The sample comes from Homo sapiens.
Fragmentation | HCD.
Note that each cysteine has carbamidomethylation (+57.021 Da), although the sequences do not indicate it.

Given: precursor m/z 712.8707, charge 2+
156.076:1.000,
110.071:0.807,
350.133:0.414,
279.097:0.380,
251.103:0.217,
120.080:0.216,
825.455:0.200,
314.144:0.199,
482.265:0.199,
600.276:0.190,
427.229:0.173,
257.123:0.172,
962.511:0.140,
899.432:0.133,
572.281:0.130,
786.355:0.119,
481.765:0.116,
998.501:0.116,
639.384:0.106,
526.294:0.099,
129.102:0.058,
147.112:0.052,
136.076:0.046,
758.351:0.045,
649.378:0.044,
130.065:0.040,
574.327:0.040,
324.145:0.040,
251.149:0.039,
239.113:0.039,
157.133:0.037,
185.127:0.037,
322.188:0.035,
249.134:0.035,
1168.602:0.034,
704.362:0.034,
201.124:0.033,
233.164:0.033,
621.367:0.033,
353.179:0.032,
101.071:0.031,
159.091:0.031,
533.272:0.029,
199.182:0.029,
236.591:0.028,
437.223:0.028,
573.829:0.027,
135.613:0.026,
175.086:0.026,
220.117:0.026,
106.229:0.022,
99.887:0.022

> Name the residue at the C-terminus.
It is histidine (H).

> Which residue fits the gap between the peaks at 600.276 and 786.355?
Delta = 186.079; match: tryptophan (W) (residue mass 186.079).

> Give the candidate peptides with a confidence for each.
* DYALHWLVLGTH - 99%

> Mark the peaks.
110.071 Imm-H, 136.076 Imm-Y, 156.076 y1, 157.133 AL-CO internal, 159.091 Imm-W, 185.127 AL internal, 239.113 y2-H2O, 251.103 a2, 251.149 LH internal, 257.123 y2, 279.097 b2, 314.144 y3, 322.188 ALH internal, 324.145 HW internal, 350.133 b3, 427.229 y4, 481.765 y8²⁺, 526.294 y5, 572.281 a5, 573.829 y10²⁺, 600.276 b5, 621.367 y6-H2O, 639.384 y6, 704.362 precursor-NH3²⁺, 786.355 b6, 825.455 y7, 899.432 b7, 962.511 y8, 998.501 b8, 1168.602 b10